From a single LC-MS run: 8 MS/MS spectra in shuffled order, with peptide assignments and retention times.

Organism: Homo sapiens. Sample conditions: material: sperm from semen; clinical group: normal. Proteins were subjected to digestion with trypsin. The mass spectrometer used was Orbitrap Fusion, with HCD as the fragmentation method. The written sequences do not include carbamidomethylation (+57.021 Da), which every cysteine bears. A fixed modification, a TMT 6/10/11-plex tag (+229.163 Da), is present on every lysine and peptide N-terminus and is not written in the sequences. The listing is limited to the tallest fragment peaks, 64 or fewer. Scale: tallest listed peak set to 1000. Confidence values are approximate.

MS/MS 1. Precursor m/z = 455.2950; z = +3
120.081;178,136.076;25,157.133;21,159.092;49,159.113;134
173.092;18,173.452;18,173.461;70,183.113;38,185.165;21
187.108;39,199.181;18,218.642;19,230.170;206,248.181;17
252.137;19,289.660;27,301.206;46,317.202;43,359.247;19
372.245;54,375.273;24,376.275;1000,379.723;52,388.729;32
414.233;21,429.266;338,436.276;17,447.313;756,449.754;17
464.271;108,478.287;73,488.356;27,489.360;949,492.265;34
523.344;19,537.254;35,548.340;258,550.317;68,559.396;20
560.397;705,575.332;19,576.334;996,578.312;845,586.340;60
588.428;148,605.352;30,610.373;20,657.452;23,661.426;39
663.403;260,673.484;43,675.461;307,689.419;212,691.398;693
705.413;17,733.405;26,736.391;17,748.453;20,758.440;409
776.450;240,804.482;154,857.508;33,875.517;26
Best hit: AAGFISVLK [0.99]
Ion assignments:
120.081;178 [immonium F],136.076;25 [none],157.133;21 [none],159.092;49 [none],159.113;134 [SV-28 internal]
173.092;18 [none],173.452;18 [none],173.461;70 [none],183.113;38 [none],185.165;21 [none]
187.108;39 [SV internal],199.181;18 [none],218.642;19 [none],230.170;206 [intact tag],248.181;17 [none]
252.137;19 [none],289.660;27 [none],301.206;46 [b1],317.202;43 [none],359.247;19 [y1-17]
372.245;54 [b2],375.273;24 [none],376.275;1000 [y1],379.723;52 [none],388.729;32 [none]
414.233;21 [none],429.266;338 [b3],436.276;17 [none],447.313;756 [none],449.754;17 [none]
464.271;108 [none],478.287;73 [none],488.356;27 [none],489.360;949 [y2],492.265;34 [none]
523.344;19 [none],537.254;35 [none],548.340;258 [a4],550.317;68 [none],559.396;20 [none]
560.397;705 [none],575.332;19 [none],576.334;996 [b4],578.312;845 [none],586.340;60 [none]
588.428;148 [y3],605.352;30 [none],610.373;20 [none],657.452;23 [y4-18],661.426;39 [a5]
663.403;260 [none],673.484;43 [none],675.461;307 [y4],689.419;212 [b5],691.398;693 [none]
705.413;17 [none],733.405;26 [none],736.391;17 [none],748.453;20 [a6],758.440;409 [b6-18]
776.450;240 [b6],804.482;154 [none],857.508;33 [b7-18],875.517;26 [b7]
tR = 30.1 min

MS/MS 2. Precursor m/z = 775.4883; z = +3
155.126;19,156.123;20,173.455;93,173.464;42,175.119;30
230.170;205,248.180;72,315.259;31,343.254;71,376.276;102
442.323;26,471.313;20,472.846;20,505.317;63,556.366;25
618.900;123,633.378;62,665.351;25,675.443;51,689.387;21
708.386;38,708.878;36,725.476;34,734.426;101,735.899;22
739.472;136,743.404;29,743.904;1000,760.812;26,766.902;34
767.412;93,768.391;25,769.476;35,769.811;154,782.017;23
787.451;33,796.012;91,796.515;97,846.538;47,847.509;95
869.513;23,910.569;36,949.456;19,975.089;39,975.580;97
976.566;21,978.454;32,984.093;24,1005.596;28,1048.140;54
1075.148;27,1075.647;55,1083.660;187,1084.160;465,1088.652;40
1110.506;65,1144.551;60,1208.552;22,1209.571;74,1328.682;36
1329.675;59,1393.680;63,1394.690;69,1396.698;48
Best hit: KKYELQLTQEK [0.99]
Ion assignments:
155.126;19 [none],156.123;20 [none],173.455;93 [none],173.464;42 [none],175.119;30 [none]
230.170;205 [intact tag],248.180;72 [none],315.259;31 [none],343.254;71 [none],376.276;102 [y1]
442.323;26 [none],471.313;20 [none],472.846;20 [b2^2],505.317;63 [y2],556.366;25 [none]
618.900;123 [b4^2],633.378;62 [y3],665.351;25 [none],675.443;51 [b5^2],689.387;21 [none]
708.386;38 [none],708.878;36 [none],725.476;34 [none],734.426;101 [y4],735.899;22 [none]
739.472;136 [b6^2],743.404;29 [none],743.904;1000 [none],760.812;26 [none],766.902;34 [none]
767.412;93 [none],768.391;25 [none],769.476;35 [p-18^3],769.811;154 [p-17^3],782.017;23 [none]
787.451;33 [none],796.012;91 [b7^2],796.515;97 [b7^2 isotope],846.538;47 [b8^2],847.509;95 [y5]
869.513;23 [y10^2],910.569;36 [b9^2],949.456;19 [none],975.089;39 [b10^2],975.580;97 [none]
976.566;21 [none],978.454;32 [none],984.093;24 [none],1005.596;28 [none],1048.140;54 [none]
1075.148;27 [none],1075.647;55 [none],1083.660;187 [none],1084.160;465 [none],1088.652;40 [y7]
1110.506;65 [none],1144.551;60 [none],1208.552;22 [none],1209.571;74 [none],1328.682;36 [none]
1329.675;59 [none],1393.680;63 [none],1394.690;69 [none],1396.698;48 [none]
tR = 20.3 min

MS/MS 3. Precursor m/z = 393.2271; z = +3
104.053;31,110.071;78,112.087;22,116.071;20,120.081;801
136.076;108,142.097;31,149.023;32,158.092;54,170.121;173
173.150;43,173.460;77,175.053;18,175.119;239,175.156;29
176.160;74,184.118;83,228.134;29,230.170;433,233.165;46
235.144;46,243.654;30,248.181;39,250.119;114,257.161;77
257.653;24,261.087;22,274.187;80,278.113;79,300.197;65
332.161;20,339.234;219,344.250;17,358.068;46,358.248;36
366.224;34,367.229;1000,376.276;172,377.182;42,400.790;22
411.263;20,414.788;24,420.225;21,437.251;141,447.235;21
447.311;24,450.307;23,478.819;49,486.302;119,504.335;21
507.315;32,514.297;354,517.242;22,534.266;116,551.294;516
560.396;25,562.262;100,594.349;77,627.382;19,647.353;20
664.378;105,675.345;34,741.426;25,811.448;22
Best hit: HFINYVR [0.99]
Ion assignments:
104.053;31 [none],110.071;78 [immonium H],112.087;22 [immonium R-17],116.071;20 [none],120.081;801 [immonium F]
136.076;108 [immonium Y],142.097;31 [none],149.023;32 [none],158.092;54 [y1-17],170.121;173 [none]
173.150;43 [none],173.460;77 [none],175.053;18 [none],175.119;239 [y1],175.156;29 [none]
176.160;74 [none],184.118;83 [b1^2],228.134;29 [IN internal],230.170;433 [intact tag],233.165;46 [none]
235.144;46 [none],243.654;30 [none],248.181;39 [none],250.119;114 [NY-28 internal],257.161;77 [y2-17]
257.653;24 [b2^2],261.087;22 [none],274.187;80 [y2],278.113;79 [NY internal],300.197;65 [none]
332.161;20 [none],339.234;219 [a1],344.250;17 [none],358.068;46 [none],358.248;36 [none]
366.224;34 [none],367.229;1000 [b1],376.276;172 [none],377.182;42 [NYV internal],400.790;22 [none]
411.263;20 [none],414.788;24 [none],420.225;21 [y3-17],437.251;141 [y3],447.235;21 [none]
447.311;24 [none],450.307;23 [none],478.819;49 [none],486.302;119 [a2],504.335;21 [none]
507.315;32 [none],514.297;354 [b2],517.242;22 [none],534.266;116 [y4-17],551.294;516 [y4]
560.396;25 [none],562.262;100 [none],594.349;77 [none],627.382;19 [b3],647.353;20 [y5-17]
664.378;105 [y5],675.345;34 [none],741.426;25 [b4],811.448;22 [y6]
tR = 18.3 min

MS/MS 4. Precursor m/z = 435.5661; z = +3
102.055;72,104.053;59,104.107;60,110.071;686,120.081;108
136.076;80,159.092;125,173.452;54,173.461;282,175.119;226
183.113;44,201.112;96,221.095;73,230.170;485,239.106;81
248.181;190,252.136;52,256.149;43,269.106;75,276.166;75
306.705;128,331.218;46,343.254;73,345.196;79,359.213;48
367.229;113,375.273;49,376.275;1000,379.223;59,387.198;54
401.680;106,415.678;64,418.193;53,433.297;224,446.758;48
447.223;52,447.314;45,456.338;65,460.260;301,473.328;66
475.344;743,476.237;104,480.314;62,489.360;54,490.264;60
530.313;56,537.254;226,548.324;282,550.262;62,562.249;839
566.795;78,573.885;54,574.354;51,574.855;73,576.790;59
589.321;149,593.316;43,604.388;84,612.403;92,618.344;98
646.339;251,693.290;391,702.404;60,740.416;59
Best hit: GCDMHVK [0.95]
Ion assignments:
102.055;72 [none],104.053;59 [immonium M],104.107;60 [none],110.071;686 [immonium H],120.081;108 [none]
136.076;80 [none],159.092;125 [none],173.452;54 [none],173.461;282 [none],175.119;226 [none]
183.113;44 [none],201.112;96 [none],221.095;73 [none],230.170;485 [intact tag],239.106;81 [none]
248.181;190 [none],252.136;52 [none],256.149;43 [none],269.106;75 [MH internal],276.166;75 [none]
306.705;128 [y3^2],331.218;46 [none],343.254;73 [none],345.196;79 [none],359.213;48 [none]
367.229;113 [none],375.273;49 [none],376.275;1000 [y1],379.223;59 [none],387.198;54 [none]
401.680;106 [none],415.678;64 [b5^2],418.193;53 [none],433.297;224 [none],446.758;48 [none]
447.223;52 [b2],447.314;45 [none],456.338;65 [none],460.260;301 [none],473.328;66 [none]
475.344;743 [y2],476.237;104 [none],480.314;62 [none],489.360;54 [none],490.264;60 [none]
530.313;56 [none],537.254;226 [none],548.324;282 [none],550.262;62 [none],562.249;839 [b3]
566.795;78 [none],573.885;54 [none],574.354;51 [none],574.855;73 [none],576.790;59 [none]
589.321;149 [none],593.316;43 [none],604.388;84 [none],612.403;92 [y3],618.344;98 [none]
646.339;251 [none],693.290;391 [b4],702.404;60 [none],740.416;59 [none]
tR = 39.7 min

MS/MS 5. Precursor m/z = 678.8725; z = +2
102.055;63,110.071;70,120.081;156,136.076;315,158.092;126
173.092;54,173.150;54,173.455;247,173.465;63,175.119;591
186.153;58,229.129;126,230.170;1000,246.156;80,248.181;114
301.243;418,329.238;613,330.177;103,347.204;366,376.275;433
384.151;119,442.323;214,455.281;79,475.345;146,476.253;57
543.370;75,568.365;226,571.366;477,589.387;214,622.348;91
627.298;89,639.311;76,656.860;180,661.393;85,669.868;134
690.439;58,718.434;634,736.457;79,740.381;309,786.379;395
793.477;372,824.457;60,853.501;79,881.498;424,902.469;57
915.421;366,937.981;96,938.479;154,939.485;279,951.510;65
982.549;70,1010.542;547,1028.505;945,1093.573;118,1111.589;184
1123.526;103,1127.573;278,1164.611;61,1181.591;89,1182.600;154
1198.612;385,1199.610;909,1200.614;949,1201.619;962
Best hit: VIEFYETAR [0.99]
Ion assignments:
102.055;63 [immonium E],110.071;70 [none],120.081;156 [immonium F],136.076;315 [immonium Y],158.092;126 [y1-17]
173.092;54 [TA internal],173.150;54 [none],173.455;247 [none],173.465;63 [none],175.119;591 [y1]
186.153;58 [none],229.129;126 [y2-17],230.170;1000 [intact tag],246.156;80 [y2],248.181;114 [none]
301.243;418 [a1],329.238;613 [b1],330.177;103 [y3-17],347.204;366 [y3],376.275;433 [none]
384.151;119 [none],442.323;214 [b2],455.281;79 [none],475.345;146 [none],476.253;57 [none]
543.370;75 [a3],568.365;226 [none],571.366;477 [b3],589.387;214 [none],622.348;91 [none]
627.298;89 [none],639.311;76 [y5],656.860;180 [none],661.393;85 [none],669.868;134 [p-18^2]
690.439;58 [a4],718.434;634 [b4],736.457;79 [none],740.381;309 [none],786.379;395 [y6]
793.477;372 [none],824.457;60 [none],853.501;79 [a5],881.498;424 [b5],902.469;57 [none]
915.421;366 [y7],937.981;96 [none],938.479;154 [none],939.485;279 [none],951.510;65 [none]
982.549;70 [a6],1010.542;547 [b6],1028.505;945 [y8],1093.573;118 [b7-18],1111.589;184 [b7]
1123.526;103 [none],1127.573;278 [none],1164.611;61 [b8-18],1181.591;89 [none],1182.600;154 [none]
1198.612;385 [none],1199.610;909 [none],1200.614;949 [none],1201.619;962 [none]
tR = 26.9 min

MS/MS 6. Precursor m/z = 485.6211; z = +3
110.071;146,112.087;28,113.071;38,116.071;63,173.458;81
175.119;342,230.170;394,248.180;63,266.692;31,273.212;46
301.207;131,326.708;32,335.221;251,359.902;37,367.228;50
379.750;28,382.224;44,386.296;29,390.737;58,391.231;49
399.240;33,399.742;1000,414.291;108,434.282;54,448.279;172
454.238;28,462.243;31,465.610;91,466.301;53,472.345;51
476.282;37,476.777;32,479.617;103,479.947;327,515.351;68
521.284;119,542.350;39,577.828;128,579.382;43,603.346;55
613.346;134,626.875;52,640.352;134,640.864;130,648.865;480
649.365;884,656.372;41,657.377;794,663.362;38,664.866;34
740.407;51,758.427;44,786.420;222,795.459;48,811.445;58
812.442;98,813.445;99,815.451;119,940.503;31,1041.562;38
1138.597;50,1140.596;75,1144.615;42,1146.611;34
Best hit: AIAGDEHKR [0.99]
Ion assignments:
110.071;146 [immonium H],112.087;28 [immonium R-17],113.071;38 [none],116.071;63 [none],173.458;81 [none]
175.119;342 [y1],230.170;394 [intact tag],248.180;63 [none],266.692;31 [y2^2],273.212;46 [a1]
301.207;131 [b1],326.708;32 [y3-17^2],335.221;251 [y3^2],359.902;37 [none],367.228;50 [none]
379.750;28 [none],382.224;44 [none],386.296;29 [a2],390.737;58 [y4-18^2],391.231;49 [y4-17^2]
399.240;33 [none],399.742;1000 [y4^2],414.291;108 [b2],434.282;54 [none],448.279;172 [none]
454.238;28 [none],462.243;31 [b7^2],465.610;91 [none],466.301;53 [none],472.345;51 [none]
476.282;37 [none],476.777;32 [none],479.617;103 [p-18^3],479.947;327 [p-17^3],515.351;68 [y2-17]
521.284;119 [y7^2],542.350;39 [b4],577.828;128 [y8^2],579.382;43 [none],603.346;55 [none]
613.346;134 [none],626.875;52 [none],640.352;134 [none],640.864;130 [none],648.865;480 [none]
649.365;884 [none],656.372;41 [none],657.377;794 [b5],663.362;38 [none],664.866;34 [none]
740.407;51 [none],758.427;44 [a6],786.420;222 [b6],795.459;48 [none],811.445;58 [none]
812.442;98 [none],813.445;99 [none],815.451;119 [none],940.503;31 [none],1041.562;38 [y7]
1138.597;50 [none],1140.596;75 [none],1144.615;42 [none],1146.611;34 [none]
tR = 9.9 min

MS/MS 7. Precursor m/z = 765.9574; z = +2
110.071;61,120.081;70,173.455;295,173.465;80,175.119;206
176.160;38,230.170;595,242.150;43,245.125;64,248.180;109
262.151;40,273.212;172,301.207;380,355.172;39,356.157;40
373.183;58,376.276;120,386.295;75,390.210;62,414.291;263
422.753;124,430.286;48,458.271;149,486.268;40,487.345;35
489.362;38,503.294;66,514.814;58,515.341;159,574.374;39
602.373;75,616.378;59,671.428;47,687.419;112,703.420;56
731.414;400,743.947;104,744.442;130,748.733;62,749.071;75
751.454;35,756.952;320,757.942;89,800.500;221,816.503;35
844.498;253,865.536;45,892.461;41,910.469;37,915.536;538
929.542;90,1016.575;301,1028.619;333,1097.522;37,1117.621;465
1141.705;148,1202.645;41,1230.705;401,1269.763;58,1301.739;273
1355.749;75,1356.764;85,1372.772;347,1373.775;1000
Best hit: ALTSEIALLQSR [0.99]
Ion assignments:
110.071;61 [none],120.081;70 [none],173.455;295 [none],173.465;80 [none],175.119;206 [y1]
176.160;38 [none],230.170;595 [intact tag],242.150;43 [LQ internal],245.125;64 [y2-17],248.180;109 [none]
262.151;40 [y2],273.212;172 [a1],301.207;380 [b1],355.172;39 [none],356.157;40 [none]
373.183;58 [y3-17],376.276;120 [none],386.295;75 [a2],390.210;62 [y3],414.291;263 [b2]
422.753;124 [none],430.286;48 [none],458.271;149 [none],486.268;40 [y4-17],487.345;35 [a3]
489.362;38 [none],503.294;66 [y4],514.814;58 [none],515.341;159 [b3],574.374;39 [a4]
602.373;75 [b4],616.378;59 [y5],671.428;47 [none],687.419;112 [y6],703.420;56 [a5]
731.414;400 [b5],743.947;104 [none],744.442;130 [none],748.733;62 [none],749.071;75 [none]
751.454;35 [none],756.952;320 [p-18^2],757.942;89 [none],800.500;221 [y7],816.503;35 [a6]
844.498;253 [b6],865.536;45 [none],892.461;41 [none],910.469;37 [none],915.536;538 [b7]
929.542;90 [y8],1016.575;301 [y9],1028.619;333 [b8],1097.522;37 [none],1117.621;465 [y10]
1141.705;148 [b9],1202.645;41 [none],1230.705;401 [y11],1269.763;58 [b10],1301.739;273 [none]
1355.749;75 [none],1356.764;85 [none],1372.772;347 [none],1373.775;1000 [none]
tR = 30.3 min

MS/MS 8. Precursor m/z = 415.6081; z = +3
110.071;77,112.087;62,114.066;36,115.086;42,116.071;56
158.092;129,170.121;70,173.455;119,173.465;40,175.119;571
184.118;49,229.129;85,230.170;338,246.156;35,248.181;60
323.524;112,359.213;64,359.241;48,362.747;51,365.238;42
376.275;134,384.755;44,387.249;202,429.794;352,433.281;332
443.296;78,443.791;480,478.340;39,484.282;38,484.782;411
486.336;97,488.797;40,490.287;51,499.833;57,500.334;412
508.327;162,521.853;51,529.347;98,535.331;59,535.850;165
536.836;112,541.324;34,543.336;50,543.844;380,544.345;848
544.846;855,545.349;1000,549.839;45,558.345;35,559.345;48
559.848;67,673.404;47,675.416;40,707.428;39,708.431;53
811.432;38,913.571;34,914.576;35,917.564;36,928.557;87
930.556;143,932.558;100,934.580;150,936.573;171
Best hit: EKGILAR [0.99]
Ion assignments:
110.071;77 [none],112.087;62 [immonium R-17],114.066;36 [none],115.086;42 [none],116.071;56 [none]
158.092;129 [y1-17],170.121;70 [none],173.455;119 [none],173.465;40 [none],175.119;571 [y1]
184.118;49 [none],229.129;85 [y2-17],230.170;338 [intact tag],246.156;35 [y2],248.181;60 [none]
323.524;112 [none],359.213;64 [b1],359.241;48 [y3],362.747;51 [none],365.238;42 [none]
376.275;134 [none],384.755;44 [none],387.249;202 [b3^2],429.794;352 [none],433.281;332 [none]
443.296;78 [none],443.791;480 [b4^2],478.340;39 [none],484.282;38 [none],484.782;411 [none]
486.336;97 [none],488.797;40 [none],490.287;51 [none],499.833;57 [none],500.334;412 [b5^2]
508.327;162 [none],521.853;51 [none],529.347;98 [y5],535.331;59 [none],535.850;165 [b6^2]
536.836;112 [none],541.324;34 [none],543.336;50 [none],543.844;380 [none],544.345;848 [none]
544.846;855 [none],545.349;1000 [none],549.839;45 [none],558.345;35 [none],559.345;48 [none]
559.848;67 [none],673.404;47 [none],675.416;40 [none],707.428;39 [none],708.431;53 [none]
811.432;38 [none],913.571;34 [none],914.576;35 [none],917.564;36 [none],928.557;87 [none]
930.556;143 [none],932.558;100 [none],934.580;150 [none],936.573;171 [none]
tR = 15.5 min